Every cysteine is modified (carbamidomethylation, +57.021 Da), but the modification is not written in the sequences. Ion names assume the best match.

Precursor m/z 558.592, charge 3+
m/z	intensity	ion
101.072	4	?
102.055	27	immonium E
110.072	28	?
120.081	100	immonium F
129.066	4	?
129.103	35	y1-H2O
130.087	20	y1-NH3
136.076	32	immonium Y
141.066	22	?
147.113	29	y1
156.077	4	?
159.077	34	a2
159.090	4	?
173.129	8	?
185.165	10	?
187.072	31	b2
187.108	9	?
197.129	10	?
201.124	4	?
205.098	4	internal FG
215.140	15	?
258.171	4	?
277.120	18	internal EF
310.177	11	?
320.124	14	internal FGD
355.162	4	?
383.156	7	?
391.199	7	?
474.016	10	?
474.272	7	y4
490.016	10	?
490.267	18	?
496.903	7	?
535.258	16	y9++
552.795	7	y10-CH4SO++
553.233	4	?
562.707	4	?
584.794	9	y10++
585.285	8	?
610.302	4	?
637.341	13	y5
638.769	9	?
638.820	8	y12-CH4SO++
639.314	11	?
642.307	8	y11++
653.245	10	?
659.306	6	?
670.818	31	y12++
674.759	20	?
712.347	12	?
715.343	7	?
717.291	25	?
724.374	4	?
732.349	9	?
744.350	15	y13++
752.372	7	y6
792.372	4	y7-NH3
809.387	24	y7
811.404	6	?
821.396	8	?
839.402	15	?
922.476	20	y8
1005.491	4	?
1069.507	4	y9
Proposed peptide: GEFGDVM(ox)LGDYRGNK
ID confidence: very strong
PTMs: oxidation on M7
Monoisotopic mass: 1672.7515 Da
Cleavages seen: 11 of 14
Neutral mass: 1672.754 Da

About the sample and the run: Organism of origin: Homo sapiens. Sample details: method: Q Exactive, LC-MS/MS. Peptides were generated by digestion with trypsin. Tandem mass spectra were obtained by HCD.